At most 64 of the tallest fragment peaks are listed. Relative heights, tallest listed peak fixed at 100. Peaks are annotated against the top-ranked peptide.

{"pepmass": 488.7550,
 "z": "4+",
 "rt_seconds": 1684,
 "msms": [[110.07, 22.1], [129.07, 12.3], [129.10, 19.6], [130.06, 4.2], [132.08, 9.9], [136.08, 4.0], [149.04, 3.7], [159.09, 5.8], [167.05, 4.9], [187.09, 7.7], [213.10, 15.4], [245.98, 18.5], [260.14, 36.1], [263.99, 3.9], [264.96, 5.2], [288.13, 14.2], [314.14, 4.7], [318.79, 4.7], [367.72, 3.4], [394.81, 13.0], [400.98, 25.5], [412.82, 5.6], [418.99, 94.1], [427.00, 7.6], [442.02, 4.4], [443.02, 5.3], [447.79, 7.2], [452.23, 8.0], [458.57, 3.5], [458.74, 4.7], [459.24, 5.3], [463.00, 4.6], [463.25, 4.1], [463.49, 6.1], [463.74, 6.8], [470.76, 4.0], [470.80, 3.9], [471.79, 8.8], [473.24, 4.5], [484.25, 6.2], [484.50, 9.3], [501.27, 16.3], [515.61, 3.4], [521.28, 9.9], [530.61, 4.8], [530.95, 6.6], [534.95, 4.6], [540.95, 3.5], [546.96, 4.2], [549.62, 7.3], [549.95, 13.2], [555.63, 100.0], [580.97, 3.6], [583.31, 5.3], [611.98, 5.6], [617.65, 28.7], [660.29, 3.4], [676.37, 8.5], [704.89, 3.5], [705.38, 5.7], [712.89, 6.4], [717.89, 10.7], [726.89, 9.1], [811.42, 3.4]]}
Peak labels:
213.10  y(2)+ +HG
314.14  y(3)+ +T
452.23  y(8)++
458.57  y(13)+++
501.27  y(14)+++ +K
555.63  y(15)+++ +Y
617.65  y(16)+++ +W
463.49  y(16)++++
288.13  b(2)+ +TW
546.96  b(14)+++
811.42  b(14)-NH3++
260.14  a(2)+
484.25  precursor-H2O++++
110.07  imm(H)
136.08  imm(Y)
159.09  imm(W)
463.74  y(16)++++ isotope
484.50  precursor-H2O++++ isotope
Potential peptides:
  TWYKRGGSLPARHQTHG - 90%
Modified residues: none
Elemental formula: C86H130N30O23
Precursor mass error: -0.8 ppm
Intensity explained: 41%
Backbone bonds with an ion: 7 of 16
Protein's organism: Homo sapiens
Observed mass: 1950.991 Da
Residues whose order the peaks leave open: R5-L9, P10-Q14, H16-G17

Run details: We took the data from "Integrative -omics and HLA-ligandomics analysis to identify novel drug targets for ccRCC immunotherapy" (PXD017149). The sample analysed here came from Homo sapiens. Sample details: material: tumor tissue; clinical group: clear cell renal cell carcinoma; extract: HLA class II peptides (Tü39 and L243 immunoprecipitation). Enzyme: none (no digestion step). The fragmentation method was HCD, and the measurements were made on LTQ Orbitrap.